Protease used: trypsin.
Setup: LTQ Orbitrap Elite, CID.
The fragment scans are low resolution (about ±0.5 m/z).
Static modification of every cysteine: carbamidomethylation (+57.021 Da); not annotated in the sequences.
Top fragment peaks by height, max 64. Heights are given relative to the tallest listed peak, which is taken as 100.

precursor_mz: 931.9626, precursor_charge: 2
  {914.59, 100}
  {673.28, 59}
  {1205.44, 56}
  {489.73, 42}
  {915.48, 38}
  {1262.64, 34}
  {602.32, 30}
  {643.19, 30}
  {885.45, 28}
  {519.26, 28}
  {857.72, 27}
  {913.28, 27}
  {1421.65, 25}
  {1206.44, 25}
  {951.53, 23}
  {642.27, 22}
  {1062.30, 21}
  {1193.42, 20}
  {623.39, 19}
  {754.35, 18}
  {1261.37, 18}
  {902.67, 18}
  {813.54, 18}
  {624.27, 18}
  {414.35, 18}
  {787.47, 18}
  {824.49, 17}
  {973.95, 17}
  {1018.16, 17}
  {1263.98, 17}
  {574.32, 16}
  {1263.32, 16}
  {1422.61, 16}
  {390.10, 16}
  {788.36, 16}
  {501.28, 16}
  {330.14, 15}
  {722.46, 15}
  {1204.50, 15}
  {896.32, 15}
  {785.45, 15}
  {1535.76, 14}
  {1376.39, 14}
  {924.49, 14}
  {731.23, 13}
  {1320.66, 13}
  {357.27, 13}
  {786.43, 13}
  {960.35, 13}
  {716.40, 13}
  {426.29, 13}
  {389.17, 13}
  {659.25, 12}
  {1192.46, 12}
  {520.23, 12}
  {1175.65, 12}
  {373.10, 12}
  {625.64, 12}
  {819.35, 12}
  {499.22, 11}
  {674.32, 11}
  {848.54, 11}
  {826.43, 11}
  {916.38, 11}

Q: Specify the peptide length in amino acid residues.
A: 17 residues in total.

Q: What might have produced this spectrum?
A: {"VDNLCGPGVNDVSFTLR": 0.99}

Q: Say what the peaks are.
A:
  389.17 y3
  414.35 a4
  574.32 a5
  602.32 b5
  623.39 y5
  642.27 b6-NH3
  659.25 b6
  722.46 y6
  951.53 y8
  1421.65 y13
  1422.61 y13 M+1

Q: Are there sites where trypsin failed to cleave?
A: Count: 0.

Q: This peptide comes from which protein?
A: Ribose import ATP-binding protein RbsA 1 (rbsA1, Q8XAW7), residues 260 to 276.

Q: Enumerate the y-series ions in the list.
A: y3, y5, y6, y8 and y13.

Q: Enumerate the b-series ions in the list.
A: b5 and b6.